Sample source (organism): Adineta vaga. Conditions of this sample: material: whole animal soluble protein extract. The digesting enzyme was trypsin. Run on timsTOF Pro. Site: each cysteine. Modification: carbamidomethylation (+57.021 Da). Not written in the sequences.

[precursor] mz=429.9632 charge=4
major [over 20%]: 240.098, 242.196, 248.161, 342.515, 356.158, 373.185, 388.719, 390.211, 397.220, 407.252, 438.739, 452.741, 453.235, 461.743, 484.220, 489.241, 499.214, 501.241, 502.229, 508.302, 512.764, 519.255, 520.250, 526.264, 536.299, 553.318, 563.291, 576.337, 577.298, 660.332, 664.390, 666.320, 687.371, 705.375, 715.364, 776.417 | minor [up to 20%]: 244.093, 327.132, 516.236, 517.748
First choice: RIHEKEEEFENTR
Match confidence: 99%
Chemical formula: C72H113N23O26
Precursor error: +0.6 ppm
Bonds covered: 8 of 12
Measured neutral mass: 1715.824 Da
Fragment assignments:
mz,ion
390.211,y3+
407.252,b3+
501.241,y4-H2O+
519.255,y4+
536.299,b4+
461.743,b7++
776.417,b6-NH3+
502.229,y4-NH3+
373.185,y3-NH3+
666.320,y5+
508.302,a4+
526.264,b8++
452.741,b7-H2O++
664.390,b5+
453.235,b7-NH3++
242.196,a2+
397.220,b6++
244.093,internal-EN
516.236,internal-EKEE
517.748,b8-NH3++